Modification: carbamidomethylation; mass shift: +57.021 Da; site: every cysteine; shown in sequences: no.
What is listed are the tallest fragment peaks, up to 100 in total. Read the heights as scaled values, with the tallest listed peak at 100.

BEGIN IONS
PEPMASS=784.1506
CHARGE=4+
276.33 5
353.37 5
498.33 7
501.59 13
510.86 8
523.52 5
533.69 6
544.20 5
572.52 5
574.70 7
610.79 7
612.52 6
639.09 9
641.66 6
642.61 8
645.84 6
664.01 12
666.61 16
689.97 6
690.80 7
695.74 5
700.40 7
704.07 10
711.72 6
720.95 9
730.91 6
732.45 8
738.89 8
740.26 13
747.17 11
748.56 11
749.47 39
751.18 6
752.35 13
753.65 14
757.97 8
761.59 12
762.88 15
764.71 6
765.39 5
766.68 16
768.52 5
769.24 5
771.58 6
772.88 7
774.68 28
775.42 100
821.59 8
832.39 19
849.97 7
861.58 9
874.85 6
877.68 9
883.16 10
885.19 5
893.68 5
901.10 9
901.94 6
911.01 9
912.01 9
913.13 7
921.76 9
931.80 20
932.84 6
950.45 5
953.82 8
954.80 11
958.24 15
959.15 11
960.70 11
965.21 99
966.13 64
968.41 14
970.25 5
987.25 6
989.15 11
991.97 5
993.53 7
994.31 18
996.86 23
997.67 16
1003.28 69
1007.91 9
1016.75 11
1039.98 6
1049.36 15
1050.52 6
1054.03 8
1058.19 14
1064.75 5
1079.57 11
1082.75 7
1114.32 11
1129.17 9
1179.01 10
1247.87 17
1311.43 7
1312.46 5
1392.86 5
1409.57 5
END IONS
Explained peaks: y2 +EK 276.33, y7 877.68, y14²⁺ 901.10, y16²⁺ +AN 993.53, y18²⁺ +LQ 1114.32, y19²⁺ +E 1179.01, y24³⁺ 965.21, b9²⁺ 510.86, b15²⁺ 893.68, b17²⁺ +EV 1007.91, b19²⁺ +KD 1129.17, b24³⁺ 953.82, y15³⁺ or b16³⁺ 639.09, b16²⁺ or y15²⁺ 958.24
Leading candidate: KLTGIKHELQANCYEEVKDRCTLAEK
Confidence in the match: almost certain, 99%
Competing matches: none in contention
Calculated mass: 3132.5696 Da; Protein: Cofilin-1 (Cfl1, P18760); Protein positions: 127-152; Species: Mus musculus; Residues whose order the peaks leave open: K1-L2, T3-H7, A11-N12, C13-E15, E16-V17, K18-D19, R20-A24, E25-K26

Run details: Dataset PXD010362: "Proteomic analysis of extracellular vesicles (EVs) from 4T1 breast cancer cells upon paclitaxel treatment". Sample organism: Mus musculus. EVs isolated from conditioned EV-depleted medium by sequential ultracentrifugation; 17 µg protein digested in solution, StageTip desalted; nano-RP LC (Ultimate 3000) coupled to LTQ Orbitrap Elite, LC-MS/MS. Recorded for this sample: strain: 4T1; material: extracellular vesicles; treatment: paclitaxel; time: 72 h; medium: EV-depleted medium with 5% FBS. Analysis was carried out on LTQ Orbitrap Elite. The fragment scans are low resolution (about ±0.5 m/z).